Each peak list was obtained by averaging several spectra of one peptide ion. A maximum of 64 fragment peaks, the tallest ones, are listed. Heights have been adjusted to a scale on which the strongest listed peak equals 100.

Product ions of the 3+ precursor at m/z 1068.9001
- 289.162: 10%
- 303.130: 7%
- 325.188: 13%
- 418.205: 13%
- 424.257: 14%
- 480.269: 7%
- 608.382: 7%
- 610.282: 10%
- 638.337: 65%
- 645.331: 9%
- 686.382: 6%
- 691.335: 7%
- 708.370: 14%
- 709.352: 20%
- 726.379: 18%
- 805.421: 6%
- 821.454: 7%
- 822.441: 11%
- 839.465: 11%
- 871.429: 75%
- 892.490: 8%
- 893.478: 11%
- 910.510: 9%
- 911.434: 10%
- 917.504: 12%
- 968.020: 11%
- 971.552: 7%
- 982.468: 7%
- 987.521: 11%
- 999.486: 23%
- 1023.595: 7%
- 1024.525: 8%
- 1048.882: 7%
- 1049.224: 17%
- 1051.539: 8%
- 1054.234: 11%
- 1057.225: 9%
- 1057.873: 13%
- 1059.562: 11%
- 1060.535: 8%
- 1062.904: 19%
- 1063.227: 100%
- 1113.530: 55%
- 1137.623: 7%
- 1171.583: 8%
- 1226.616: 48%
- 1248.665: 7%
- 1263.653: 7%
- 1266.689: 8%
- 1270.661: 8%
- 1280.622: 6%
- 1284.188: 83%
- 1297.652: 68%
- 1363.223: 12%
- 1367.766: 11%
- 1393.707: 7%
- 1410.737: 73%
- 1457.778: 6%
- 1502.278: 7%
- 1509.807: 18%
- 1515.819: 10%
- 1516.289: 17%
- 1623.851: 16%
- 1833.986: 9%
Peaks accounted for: y2 289.162 | y3 418.205 | y5 645.331 | y7 871.429 | y8 999.486 | y9 1113.530 | y10 1226.616 | y11 1297.652 | y12 1410.737 | y13 1509.807 | y14 1623.851 | y16 1833.986 | y16 2+ 917.504 | y17 2+ 968.020 | b11 1270.661 | y8-NH3 982.468 | y11-NH3 1280.622 | y12-NH3 1393.707 | y19-NH3 2+ 1060.535 | b10-H2O 1137.623 | b13-NH3 2+ 726.379 | prec-H2O 3+ 1062.904 | prec-NH3 3+ 1063.227 | int. PLN 325.188 | int. PLNV 424.257 | int. PLNVLA 608.382
Suggested sequence: KNNVEELLKSN[Deamidated]TPLNVLALNQPENIENR, toss-up, 40% or KN[Deamidated]NVEELLKSNTPLNVLALNQPENIENR, long shot, 30% or KNN[Deamidated]VEELLKSNTPLNVLALNQPENIENR, long shot, 25%
Protein match: Penicillin-binding protein activator LpoA (lpoA, P45464)
Taxon: Escherichia coli

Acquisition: The specimen is from Escherichia coli. How were the ions fragmented? By HCD.